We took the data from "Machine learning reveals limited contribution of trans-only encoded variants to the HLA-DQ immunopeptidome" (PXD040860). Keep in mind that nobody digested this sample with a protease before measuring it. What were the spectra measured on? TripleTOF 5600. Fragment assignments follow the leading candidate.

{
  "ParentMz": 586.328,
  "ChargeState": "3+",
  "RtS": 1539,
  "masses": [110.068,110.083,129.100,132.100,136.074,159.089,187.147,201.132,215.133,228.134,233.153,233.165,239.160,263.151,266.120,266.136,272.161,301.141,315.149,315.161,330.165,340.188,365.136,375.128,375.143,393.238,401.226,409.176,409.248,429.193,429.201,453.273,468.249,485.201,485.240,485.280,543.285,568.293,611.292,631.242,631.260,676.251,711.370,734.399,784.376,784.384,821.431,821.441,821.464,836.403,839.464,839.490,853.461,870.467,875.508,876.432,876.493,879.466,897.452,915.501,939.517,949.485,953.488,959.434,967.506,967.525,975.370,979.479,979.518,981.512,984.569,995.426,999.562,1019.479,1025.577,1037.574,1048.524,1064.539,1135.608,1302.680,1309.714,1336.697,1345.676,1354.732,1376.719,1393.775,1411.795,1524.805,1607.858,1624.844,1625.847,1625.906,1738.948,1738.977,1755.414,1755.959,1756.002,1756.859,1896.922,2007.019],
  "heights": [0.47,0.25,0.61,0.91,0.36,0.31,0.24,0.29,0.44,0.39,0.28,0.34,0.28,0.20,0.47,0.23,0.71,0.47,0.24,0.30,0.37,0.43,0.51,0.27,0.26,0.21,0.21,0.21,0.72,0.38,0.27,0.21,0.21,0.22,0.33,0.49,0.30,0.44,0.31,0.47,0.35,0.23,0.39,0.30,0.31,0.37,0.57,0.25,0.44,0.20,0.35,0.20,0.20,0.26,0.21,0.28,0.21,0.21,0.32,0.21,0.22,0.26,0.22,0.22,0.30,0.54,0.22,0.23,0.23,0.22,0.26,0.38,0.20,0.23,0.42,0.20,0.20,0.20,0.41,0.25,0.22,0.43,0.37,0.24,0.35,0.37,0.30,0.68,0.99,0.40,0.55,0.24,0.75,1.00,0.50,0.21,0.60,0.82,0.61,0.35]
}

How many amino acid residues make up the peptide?
Length: 15 residues.

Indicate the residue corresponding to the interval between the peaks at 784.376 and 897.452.
Between the peaks lies a gap of 113.076, matching leucine or isoleucine (L/I), for which the residue mass is 113.084.

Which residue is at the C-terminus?
Leucine or isoleucine (L/I).

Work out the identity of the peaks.
132.100: y1, 233.153: y2, 228.134: b2, 784.376: b6, 897.452: b7, 1025.577: b8, 1354.732: b11, 734.399: b12^2+, 1524.805: b13, 1625.847: b14, 215.133: y2-H2O, 272.161: y3-H2O, 879.466: b7-H2O, 1336.697: b11-H2O, 1607.858: b14-H2O, 330.165: internal DIT, 429.193: internal QYH, 136.074: immonium Y

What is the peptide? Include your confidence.
INQYHQLKDITLGTL (prob. 99%)

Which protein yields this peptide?
Mucolipin-2 (MCOLN2, Q8IZK6), residues 135 to 149.